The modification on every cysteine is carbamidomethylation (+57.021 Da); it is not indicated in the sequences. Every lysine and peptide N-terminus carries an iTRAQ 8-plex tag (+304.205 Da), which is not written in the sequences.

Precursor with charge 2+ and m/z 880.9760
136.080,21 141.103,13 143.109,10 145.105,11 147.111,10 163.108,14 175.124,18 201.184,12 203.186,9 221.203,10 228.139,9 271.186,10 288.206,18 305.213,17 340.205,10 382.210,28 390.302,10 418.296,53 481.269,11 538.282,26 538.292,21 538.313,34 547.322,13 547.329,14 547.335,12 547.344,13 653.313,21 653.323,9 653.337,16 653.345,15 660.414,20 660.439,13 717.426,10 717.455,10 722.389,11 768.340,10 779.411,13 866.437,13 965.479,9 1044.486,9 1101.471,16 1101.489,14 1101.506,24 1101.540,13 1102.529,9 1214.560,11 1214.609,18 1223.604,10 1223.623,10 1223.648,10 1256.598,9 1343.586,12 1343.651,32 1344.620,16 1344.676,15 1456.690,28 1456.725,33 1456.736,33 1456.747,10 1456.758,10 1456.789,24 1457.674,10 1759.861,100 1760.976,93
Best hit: LEIGYIDDYLSR, confident
Monoisotopic mass: 1759.9299 Da
Intensity explained: 22%
Bond coverage: 7 of 11
Residues whose order the peaks leave open: Y5-I6, Y9-R12
Interpreted peaks: y(4) at 538.292, y(5) +D at 653.323, y(6) +D at 768.340, y(8) +YI at 1044.486, y(9) +G at 1101.506, y(10) +I at 1214.609, y(11) +E at 1343.651, b(1) +L at 418.296, b(2) +E at 547.335, b(3) +I at 660.414, b(4) +G at 717.455, b(8) at 1223.648, a(1) at 390.302, whole tag at 305.213

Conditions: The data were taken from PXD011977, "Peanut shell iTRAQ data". The sample material stems from Arachis hypogaea. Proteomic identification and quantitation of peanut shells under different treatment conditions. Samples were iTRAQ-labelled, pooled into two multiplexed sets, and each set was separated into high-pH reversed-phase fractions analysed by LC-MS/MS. Conditions of this sample: run type: fraction series; material: shell; extract: high-pH reversed-phase peptide fraction; itraq channels: mixed treatment conditions. The enzyme used for digestion was trypsin. Note that the instrument was TripleTOF 5600.